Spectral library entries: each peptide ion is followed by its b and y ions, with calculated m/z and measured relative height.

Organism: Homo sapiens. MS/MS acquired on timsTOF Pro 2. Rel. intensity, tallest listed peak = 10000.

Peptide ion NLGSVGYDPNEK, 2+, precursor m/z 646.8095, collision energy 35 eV
1. 228.134[2301] "b2"
2. 276.155[319] "y2"
3. 285.156[569] "b3"
4. 372.188[1092] "b4"
5. 390.198[743] "y3"
6. 471.256[357] "b5"
7. 487.251[10000] "y4"
8. 528.278[393] "b6"
9. 602.278[1924] "y5"
10. 691.341[271] "b7"
11. 765.341[1107] "y6"
12. 806.368[319] "b8"
13. 822.363[7915] "y7"
14. 903.421[309] "b9"
15. 921.431[1692] "y8"
16. 1008.463[1633] "y9"
17. 1017.464[347] "b10"
18. 1065.485[4373] "y10"
19. 1146.506[145] "b11"
20. 1178.569[166] "y11"

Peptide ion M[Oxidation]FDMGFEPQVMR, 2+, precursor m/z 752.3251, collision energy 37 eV
1. 295.111[10000] "b2"
2. 410.138[7983] "b3"
3. 533.286[9775] "y4"
4. 630.339[9927] "y5"
5. 759.382[9028] "y6"
6. 906.450[2761] "y7"
7. 963.472[7388] "y8"

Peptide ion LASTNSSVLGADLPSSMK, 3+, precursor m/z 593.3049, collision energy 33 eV
1. 331.681[3494] "y6++"
2. 365.185[4038] "y3"
3. 452.217[3589] "y4"
4. 453.223[1827] "y9++"
5. 487.251[4392] "b5"
6. 549.270[10000] "y5"
7. 661.315[3174] "b7"
8. 662.354[5610] "y6"
9. 760.384[7690] "b8"
10. 777.381[3589] "y7"
11. 848.418[3430] "y8"
12. 905.440[6216] "y9"
13. 1018.524[2372] "y10"
14. 1117.592[1891] "y11"

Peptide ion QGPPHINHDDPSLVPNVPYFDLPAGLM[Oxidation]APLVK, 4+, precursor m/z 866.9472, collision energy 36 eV
1. 458.270[5044] "y9++"
2. 506.797[10000] "y10++"
3. 754.368[7227] "b14++"
4. 787.475[2095] "y7"
5. 824.444[5190] "y15++"
6. 844.496[5103] "y8"
7. 859.916[4011] "b16++"
8. 915.533[5459] "y9"
9. 1012.586[1918] "y10"
10. 1039.508[4749] "b19++"
11. 1113.042[5278] "b20++"
12. 1170.556[3274] "b21++"
13. 1227.098[797] "b22++"
14. 1240.697[1062] "y12"

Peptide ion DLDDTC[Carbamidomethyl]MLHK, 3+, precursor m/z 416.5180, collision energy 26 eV
1. 395.191[7798] "y6++"
2. 397.256[7798] "y3"
3. 452.704[8984] "y7++"
4. 510.218[7119] "y8++"
5. 528.296[7798] "y4"
6. 551.221[3616] "b9++"
7. 688.327[5820] "y5"
8. 789.375[8247] "y6"
9. 904.402[10000] "y7"

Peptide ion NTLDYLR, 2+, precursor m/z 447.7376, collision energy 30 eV
1. 216.098[8311] "b2"
2. 288.203[4102] "y2"
3. 451.266[7588] "y3"
4. 566.293[9927] "y4"
5. 679.377[10000] "y5"
6. 780.425[4819] "y6"

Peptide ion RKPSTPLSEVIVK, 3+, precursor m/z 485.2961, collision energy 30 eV
1. 246.181[8696] "y2"
2. 359.265[8818] "y3"
3. 390.740[10000] "b7++"
4. 442.776[8286] "y8++"
5. 458.334[9053] "y4"
6. 469.288[8638] "b4"
7. 548.311[9351] "b10++"
8. 570.336[7456] "b5"
9. 587.376[3196] "y5"
10. 674.408[2426] "y6"
11. 780.473[9170] "b7"
12. 787.492[4792] "y7"
13. 867.505[651] "b8"
14. 884.545[7871] "y8"
15. 996.547[3137] "b9"

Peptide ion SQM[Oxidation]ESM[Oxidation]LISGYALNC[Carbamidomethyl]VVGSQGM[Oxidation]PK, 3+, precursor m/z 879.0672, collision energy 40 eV
1. 363.133[6157] "b3"
2. 492.176[7920] "b4"
3. 579.208[2432] "b5"
4. 663.313[4236] "y6"
5. 720.334[6943] "y7"
6. 726.243[2666] "b6"
7. 819.403[10000] "y8"
8. 839.327[4666] "b7"
9. 918.471[2354] "y9"
10. 952.411[3647] "b8"
11. 1039.443[1490] "b9"
12. 1096.465[6040] "b10"
13. 1192.545[2903] "y11"
14. 1305.629[2196] "y12"
15. 1376.666[2000] "y13"

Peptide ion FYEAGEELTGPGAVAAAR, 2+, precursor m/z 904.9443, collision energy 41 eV
1. 311.139[5283] "b2"
2. 317.193[7266] "y3"
3. 388.230[3071] "y4"
4. 440.182[4531] "b3"
5. 487.299[3933] "y5"
6. 511.219[5396] "b4"
7. 568.240[5317] "b5"
8. 697.283[861] "b6"
9. 712.410[3970] "y8"
10. 769.432[4683] "y9"
11. 826.325[5732] "b7"
12. 870.479[10000] "y10"
13. 939.409[5542] "b8"
14. 983.563[7715] "y11"
15. 1040.457[3821] "b9"
16. 1112.606[3071] "y12"
17. 1251.553[1049] "b12"
18. 1298.670[2847] "y14"
19. 1369.707[5356] "y15"
20. 1498.750[3220] "y16"

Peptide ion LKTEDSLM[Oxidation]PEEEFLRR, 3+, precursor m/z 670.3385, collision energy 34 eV
1. 242.186[2024] "b2"
2. 538.280[9341] "y8++"
3. 587.304[3425] "b5"
4. 709.821[3892] "b12++"
5. 711.856[5098] "y11++"
6. 720.415[2218] "y5"
7. 769.369[2179] "y12++"
8. 833.891[4670] "y13++"
9. 849.458[3853] "y6"
10. 884.415[10000] "y14++"
11. 917.948[4863] "b15++"
12. 934.455[3970] "b8"
13. 1075.553[1206] "y8"

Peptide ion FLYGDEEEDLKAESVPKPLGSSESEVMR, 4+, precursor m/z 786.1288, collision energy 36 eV
1. 261.160[7578] "b2"
2. 424.223[3650] "b3"
3. 481.245[4087] "b4"
4. 596.271[5278] "b5"
5. 596.287[10000] "y11++"
6. 621.302[5835] "y5"
7. 708.861[5317] "y13++"
8. 725.314[5200] "b6"
9. 750.345[3452] "y6"
10. 770.346[4761] "b13++"
11. 801.911[5000] "y15++"
12. 837.377[3096] "y7"
13. 854.357[3770] "b7"
14. 901.951[4048] "y17++"
15. 924.409[2620] "y8"
16. 965.999[6587] "y18++"
17. 981.431[2898] "y9"
18. 1094.515[2581] "y10"
19. 1098.426[3730] "b9"
20. 1191.567[3015] "y11"
21. 1416.715[3452] "y13"

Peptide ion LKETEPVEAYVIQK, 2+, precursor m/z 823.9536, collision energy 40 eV
1. 242.186[5532] "b2"
2. 275.171[5532] "y2"
3. 371.229[5532] "b3"
4. 472.277[7280] "b4"
5. 487.324[5298] "y4"
6. 601.319[10000] "b5"
7. 650.387[5024] "y5"
8. 797.440[4285] "b7"
9. 926.483[5942] "b8"
10. 949.535[4377] "y8"
11. 997.520[4377] "b9"
12. 1046.588[2074] "y9"
13. 1259.652[4932] "b11"
14. 1276.678[4055] "y11"
15. 1405.721[4932] "y12"

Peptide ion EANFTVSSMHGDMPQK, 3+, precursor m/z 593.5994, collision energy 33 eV
1. 315.130[3792] "b3"
2. 372.224[2834] "y3"
3. 406.690[4688] "y7++"
4. 503.265[4041] "y4"
5. 515.726[5625] "y9++"
6. 559.242[5127] "y10++"
7. 563.246[2854] "b5"
8. 608.776[2042] "y11++"
9. 659.300[10000] "y12++"
10. 675.313[3916] "y6"
11. 732.834[3125] "y13++"
12. 789.856[2749] "y14++"
13. 812.372[1042] "y7"
14. 816.843[2104] "b15++"
15. 825.374[3020] "y15++"
16. 943.412[2583] "y8"
17. 1030.444[1500] "y9"
18. 1117.476[2229] "y10"
19. 1216.545[896] "y11"
20. 1317.593[1438] "y12"